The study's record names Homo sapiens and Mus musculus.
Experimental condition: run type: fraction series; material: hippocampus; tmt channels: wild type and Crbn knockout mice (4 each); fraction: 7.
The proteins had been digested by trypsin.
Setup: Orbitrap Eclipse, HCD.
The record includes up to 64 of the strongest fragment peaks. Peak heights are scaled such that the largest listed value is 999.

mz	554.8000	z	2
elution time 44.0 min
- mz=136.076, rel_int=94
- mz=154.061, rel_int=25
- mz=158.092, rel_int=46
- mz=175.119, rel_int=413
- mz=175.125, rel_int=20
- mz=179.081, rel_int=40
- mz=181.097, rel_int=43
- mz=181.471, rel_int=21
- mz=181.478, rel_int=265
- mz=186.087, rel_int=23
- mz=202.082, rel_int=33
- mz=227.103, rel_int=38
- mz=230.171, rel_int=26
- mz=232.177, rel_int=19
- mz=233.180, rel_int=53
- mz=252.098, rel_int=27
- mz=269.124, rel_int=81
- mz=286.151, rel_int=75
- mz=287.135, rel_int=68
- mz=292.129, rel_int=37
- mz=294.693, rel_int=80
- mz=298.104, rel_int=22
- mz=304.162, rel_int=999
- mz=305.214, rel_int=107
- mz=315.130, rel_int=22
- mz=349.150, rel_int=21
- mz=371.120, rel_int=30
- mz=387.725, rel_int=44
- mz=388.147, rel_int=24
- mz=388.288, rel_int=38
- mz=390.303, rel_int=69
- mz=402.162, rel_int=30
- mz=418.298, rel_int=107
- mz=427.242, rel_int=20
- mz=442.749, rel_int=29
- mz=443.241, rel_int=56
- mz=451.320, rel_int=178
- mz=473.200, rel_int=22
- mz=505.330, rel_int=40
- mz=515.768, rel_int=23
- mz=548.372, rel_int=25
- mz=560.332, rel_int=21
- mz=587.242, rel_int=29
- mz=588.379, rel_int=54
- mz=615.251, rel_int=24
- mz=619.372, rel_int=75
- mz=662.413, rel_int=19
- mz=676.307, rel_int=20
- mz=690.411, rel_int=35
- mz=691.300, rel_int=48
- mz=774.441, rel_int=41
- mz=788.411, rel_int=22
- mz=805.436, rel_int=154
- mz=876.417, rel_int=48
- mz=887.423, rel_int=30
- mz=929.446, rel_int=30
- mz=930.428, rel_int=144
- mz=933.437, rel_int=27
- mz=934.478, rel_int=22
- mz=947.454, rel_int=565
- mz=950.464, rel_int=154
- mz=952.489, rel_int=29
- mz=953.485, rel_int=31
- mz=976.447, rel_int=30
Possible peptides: {"(tmtpro)-LSNADER": "70%", "(tmtpro)-ISNADER": "30%"}
These differ only by I and L, which have the same mass.
Explained peaks (top candidate): y1 (175.119); y2 (304.162); y6 (691.300); b1 (418.298); b2 (505.330); b3 (619.372); b4 (690.411); b5 (805.436); b6 (934.478); y1-NH3 (158.092); y2-H2O (286.151); y2-NH3 (287.135); y3-NH3 (402.162); y4-NH3 (473.200); y5-NH3 (587.242); b5-NH3 (788.411); a1 (390.303); a4 (662.413); NA internal (186.087); SN internal (202.082); SNAD internal (388.147); cleaved tag (305.214)